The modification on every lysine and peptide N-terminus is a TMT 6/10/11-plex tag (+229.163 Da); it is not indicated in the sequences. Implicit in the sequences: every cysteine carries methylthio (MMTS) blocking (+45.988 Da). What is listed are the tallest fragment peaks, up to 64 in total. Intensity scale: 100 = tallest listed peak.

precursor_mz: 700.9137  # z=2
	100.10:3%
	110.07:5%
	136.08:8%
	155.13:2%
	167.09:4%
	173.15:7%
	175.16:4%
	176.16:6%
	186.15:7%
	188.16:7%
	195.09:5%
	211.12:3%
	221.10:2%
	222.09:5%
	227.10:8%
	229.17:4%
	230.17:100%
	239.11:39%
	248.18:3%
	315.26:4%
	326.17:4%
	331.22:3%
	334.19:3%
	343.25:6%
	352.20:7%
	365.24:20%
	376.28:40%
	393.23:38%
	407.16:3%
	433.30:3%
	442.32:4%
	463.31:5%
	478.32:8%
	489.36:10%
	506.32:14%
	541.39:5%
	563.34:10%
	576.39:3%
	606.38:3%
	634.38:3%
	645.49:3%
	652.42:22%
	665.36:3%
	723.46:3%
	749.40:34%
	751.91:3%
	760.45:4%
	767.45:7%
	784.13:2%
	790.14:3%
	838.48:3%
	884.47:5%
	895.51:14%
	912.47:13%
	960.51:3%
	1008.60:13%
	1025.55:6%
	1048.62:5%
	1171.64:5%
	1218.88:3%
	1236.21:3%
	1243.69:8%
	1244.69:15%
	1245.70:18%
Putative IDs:
1) YLGADYIK	confident
PTMs: only the fixed ones; Molecular formula: C61[13C]8H107N11[15N]2O17; Explained intensity: 61%; Bond coverage: 7 of 7; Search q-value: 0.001; Neutral mass: 1399.813 Da
Assigned peaks:
- 136.08: immonium Y
- 230.17: tag ion
- 365.24: a1
- 376.28: y1
- 393.23: b1
- 407.16: int. GADY
- 478.32: a2
- 489.36: y2
- 506.32: b2
- 563.34: b3
- 606.38: a4
- 634.38: b4
- 652.42: y3
- 749.40: b5
- 767.45: y4
- 838.48: y5
- 884.47: a6
- 895.51: y6
- 912.47: b6
- 1008.60: y7
- 1025.55: b7

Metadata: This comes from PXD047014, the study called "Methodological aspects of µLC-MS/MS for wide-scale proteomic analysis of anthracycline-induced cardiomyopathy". Species sampled: Oryctolagus cuniculus. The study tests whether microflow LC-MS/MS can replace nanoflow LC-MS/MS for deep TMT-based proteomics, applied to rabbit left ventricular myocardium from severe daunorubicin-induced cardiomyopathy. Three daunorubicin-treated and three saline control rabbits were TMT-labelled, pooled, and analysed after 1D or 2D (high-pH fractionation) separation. Sample conditions: strain: New Zealand White; material: left ventricular myocardium; tmt channels: daunorubicin-treated and saline control, 3 animals each. Proteins were proteolysed with trypsin. Instrument: Q Exactive; fragmentation: HCD.